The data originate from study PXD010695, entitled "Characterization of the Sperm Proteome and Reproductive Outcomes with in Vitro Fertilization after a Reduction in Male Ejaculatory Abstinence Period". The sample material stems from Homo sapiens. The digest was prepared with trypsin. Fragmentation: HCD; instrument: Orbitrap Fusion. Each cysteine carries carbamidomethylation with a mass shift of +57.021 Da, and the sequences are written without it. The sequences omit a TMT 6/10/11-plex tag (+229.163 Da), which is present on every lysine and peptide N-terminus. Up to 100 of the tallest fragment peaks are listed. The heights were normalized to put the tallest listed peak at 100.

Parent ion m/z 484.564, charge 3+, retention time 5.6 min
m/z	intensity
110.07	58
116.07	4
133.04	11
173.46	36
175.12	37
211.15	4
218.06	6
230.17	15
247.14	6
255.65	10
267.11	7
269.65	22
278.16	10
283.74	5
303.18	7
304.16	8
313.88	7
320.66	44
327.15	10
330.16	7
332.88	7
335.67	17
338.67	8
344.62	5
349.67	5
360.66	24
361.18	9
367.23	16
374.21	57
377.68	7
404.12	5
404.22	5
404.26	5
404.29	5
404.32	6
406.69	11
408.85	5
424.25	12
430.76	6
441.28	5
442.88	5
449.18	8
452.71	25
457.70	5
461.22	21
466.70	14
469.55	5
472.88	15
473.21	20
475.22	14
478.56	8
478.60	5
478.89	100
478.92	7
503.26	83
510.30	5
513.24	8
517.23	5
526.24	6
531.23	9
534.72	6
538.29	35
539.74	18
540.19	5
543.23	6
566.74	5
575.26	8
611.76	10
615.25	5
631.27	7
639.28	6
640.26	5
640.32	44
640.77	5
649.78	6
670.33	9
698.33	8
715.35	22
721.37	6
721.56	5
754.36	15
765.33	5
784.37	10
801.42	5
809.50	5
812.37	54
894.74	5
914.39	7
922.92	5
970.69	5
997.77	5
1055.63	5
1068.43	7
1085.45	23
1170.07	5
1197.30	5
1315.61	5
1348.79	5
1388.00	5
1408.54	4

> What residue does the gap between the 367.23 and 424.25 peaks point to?
A difference of 57.02 is observed; it matches glycine (G), residue mass 57.02.

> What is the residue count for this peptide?
Its length is 10 residues.

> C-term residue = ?
Arginine, written R.

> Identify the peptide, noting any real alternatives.
HGNCNHEAQR
Conf.: high
Runners-up: none in contention

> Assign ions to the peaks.
478.89 prec-NH3³⁺; 503.26 y4; 110.07 imm(H); 374.21 y3; 812.37 b5; 320.66 y5²⁺; 640.32 y5; 175.12 y1; 538.29 b3; 1085.45 y9; 269.65 b3²⁺; 539.74 b7²⁺; 367.23 b1; 754.36 y6; 230.17 tag ion; 475.22 b6²⁺; 466.70 b6-NH3²⁺; 424.25 b2; 406.69 b5²⁺; 133.04 imm(C(cam)); 784.37 a5; 670.33 a4; 531.23 b7-NH3²⁺; 575.26 b8²⁺; 698.33 b4; 478.56 prec-H2O³⁺; 449.18 y7-NH3²⁺; 267.11 int HE; 377.68 y6²⁺; 1068.43 y9-NH3; 914.39 y7; 303.18 y2; 543.23 y9²⁺; 639.28 b9²⁺; 534.72 y9-NH3²⁺; 566.74 b8-NH3²⁺; 349.67 b4²⁺; 457.70 y7²⁺; 510.30 a3

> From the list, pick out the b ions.
b1, b2, b3, b4, b5, b6, b7, b8 and b9.

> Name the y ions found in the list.
y1, y2, y3, y4, y5, y6, y7 and y9.

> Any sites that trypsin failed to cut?
The peptide contains none.

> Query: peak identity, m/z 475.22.
m/z 475.22, ion b6²⁺, the first 6 residues (HGNCNH), charge 2+.